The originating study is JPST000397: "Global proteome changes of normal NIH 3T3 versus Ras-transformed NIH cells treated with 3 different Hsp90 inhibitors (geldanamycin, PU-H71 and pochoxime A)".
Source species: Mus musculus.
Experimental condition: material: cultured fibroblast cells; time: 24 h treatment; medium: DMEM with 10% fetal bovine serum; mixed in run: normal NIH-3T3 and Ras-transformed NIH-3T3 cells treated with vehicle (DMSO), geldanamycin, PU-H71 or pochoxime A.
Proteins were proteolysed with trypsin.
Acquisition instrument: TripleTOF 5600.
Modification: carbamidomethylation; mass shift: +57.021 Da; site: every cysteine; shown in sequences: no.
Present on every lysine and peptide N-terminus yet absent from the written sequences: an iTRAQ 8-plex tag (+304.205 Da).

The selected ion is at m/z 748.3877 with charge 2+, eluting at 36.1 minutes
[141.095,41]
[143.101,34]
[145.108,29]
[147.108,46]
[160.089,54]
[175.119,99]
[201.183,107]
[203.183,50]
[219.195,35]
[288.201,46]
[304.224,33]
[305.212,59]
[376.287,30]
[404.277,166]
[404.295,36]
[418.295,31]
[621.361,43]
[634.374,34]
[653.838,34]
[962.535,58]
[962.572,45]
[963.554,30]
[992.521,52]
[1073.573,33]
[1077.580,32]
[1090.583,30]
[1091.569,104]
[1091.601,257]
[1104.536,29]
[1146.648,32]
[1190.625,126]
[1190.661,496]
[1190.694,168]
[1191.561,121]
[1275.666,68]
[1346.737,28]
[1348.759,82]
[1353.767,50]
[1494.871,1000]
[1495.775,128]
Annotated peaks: 175.119 y1; 288.201 y2; 305.212 cleaved tag; 634.374 b3; 1104.536 y9; 1191.561 b8-17; 1495.775 prec
Proposed peptide: SIEEAMNEIR (confidence 90%)
Calculated mass: 1494.7655 Da
Precursor mass error: -3.1 ppm
Explained intensity: 13%
Bond coverage: 4 of 9
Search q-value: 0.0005